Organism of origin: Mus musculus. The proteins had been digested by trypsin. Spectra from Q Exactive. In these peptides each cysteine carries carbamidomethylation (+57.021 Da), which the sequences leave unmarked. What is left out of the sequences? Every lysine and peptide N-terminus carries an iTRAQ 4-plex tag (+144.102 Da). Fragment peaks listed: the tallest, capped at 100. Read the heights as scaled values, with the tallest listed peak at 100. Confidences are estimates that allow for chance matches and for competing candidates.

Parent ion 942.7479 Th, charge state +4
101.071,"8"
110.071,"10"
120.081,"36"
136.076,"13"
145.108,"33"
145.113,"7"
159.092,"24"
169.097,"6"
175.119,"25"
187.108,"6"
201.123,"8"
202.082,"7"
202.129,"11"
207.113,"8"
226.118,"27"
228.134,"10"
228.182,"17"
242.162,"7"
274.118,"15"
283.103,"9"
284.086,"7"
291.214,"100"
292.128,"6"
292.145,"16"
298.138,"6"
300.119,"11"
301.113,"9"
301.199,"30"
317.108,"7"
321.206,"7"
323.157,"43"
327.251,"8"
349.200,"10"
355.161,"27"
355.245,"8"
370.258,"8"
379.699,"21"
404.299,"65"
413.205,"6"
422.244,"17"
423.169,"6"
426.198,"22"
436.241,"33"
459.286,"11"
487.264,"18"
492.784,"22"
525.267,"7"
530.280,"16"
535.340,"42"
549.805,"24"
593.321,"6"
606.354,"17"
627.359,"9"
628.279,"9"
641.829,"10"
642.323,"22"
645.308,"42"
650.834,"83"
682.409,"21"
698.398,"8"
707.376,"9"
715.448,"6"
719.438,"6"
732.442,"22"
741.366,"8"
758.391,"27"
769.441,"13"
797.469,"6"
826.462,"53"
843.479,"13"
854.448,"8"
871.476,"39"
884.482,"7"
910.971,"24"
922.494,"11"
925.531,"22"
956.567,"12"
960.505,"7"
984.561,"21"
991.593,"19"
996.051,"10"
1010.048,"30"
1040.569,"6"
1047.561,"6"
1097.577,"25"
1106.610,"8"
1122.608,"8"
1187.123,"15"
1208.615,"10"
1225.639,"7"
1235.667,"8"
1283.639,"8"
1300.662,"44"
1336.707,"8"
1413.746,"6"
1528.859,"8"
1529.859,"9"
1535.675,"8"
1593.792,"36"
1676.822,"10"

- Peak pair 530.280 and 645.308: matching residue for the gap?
  The gap equals 115.028 and corresponds to aspartate (D), which has a residue mass of 115.027.

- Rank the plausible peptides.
  NRDDLLLNSDIFWKPQEAVQGDVGSFMIK
Confidence: 0.99

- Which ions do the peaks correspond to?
  101.07: Q immonium, 120.08: F immonium, 145.11: whole tag, 159.09: W immonium, 202.08: int. NS, 226.12: int. PQ, 228.13: int. LN, 274.12: int. GSF-H2O, 291.21: y1, 292.13: int. GSF, 301.11: int. QGD, 317.11: int. NSD, 323.16: b4^2, 355.16: int. PQE, 370.26: int. KP, 379.70: b5^2, 404.30: y2, 423.17: int. GSFM, 426.20: int. PQEA, 436.24: b6^2, 459.29: int. WK, 492.78: b7^2, 525.27: int. PQEAV, 530.28: b3, 535.34: y3, 549.81: b8^2, 593.32: b9^2, 606.35: int. FWK, 627.36: int. KPQE, 628.28: b4-NH3, 641.83: b10-H2O^2, 642.32: b10-NH3^2, 645.31: b4, 650.83: b10^2, 682.41: y4, 707.38: b11^2, 719.44: int. IFWK, 741.37: b5-NH3, 758.39: b5, 769.44: y5, 826.46: y6, 843.48: a6, 854.45: b6-NH3, 871.48: b6, 925.53: y7, 956.57: a7, 984.56: b7, 1010.05: b14^2, 1097.58: y9, 1122.61: b16^2, 1187.12: b17^2, 1208.62: y10-NH3, 1225.64: y10, 1283.64: b10-NH3, 1300.66: b10, 1413.75: b11

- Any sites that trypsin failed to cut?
  1: after R2.

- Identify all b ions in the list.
  b3, b4, b5, b6, b7, b8, b9, b10, b11, b14, b16 and b17.

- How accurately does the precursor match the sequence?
  Error in ppm: -2.5 (calculated m/z 942.7502).